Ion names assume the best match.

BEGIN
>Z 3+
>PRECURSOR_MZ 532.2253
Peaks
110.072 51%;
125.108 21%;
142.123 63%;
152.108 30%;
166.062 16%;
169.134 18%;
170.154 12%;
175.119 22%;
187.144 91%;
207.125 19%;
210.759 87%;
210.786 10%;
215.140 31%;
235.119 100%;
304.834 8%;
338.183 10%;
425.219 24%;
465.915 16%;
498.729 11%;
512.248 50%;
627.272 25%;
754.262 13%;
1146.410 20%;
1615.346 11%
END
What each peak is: 235.12 is internal-PH | 187.14 is a2 | 110.07 is imm H | 512.25 is y4 | 215.14 is b2 | 627.27 is y5 | 425.22 is y3 | 175.12 is y1 | 1146.41 is y10 | 207.13 is internal-PH-CO | 338.18 is y2
Leading candidate: LTPHSSDDDDSSYR 0.99
Elemental formula: C64H95N19O29
Matched intensity: 58%
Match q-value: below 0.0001
Neutral mass: 1593.654 Da
Order not fixed by the main ion series: L1-T2, P3-H4, S5-D9

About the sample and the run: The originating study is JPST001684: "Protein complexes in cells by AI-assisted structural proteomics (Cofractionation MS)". The material is from Bacillus subtilis subsp. subtilis str. 168. The sample: strain: 168. The proteins had been digested by trypsin. Acquisition was done on Q Exactive.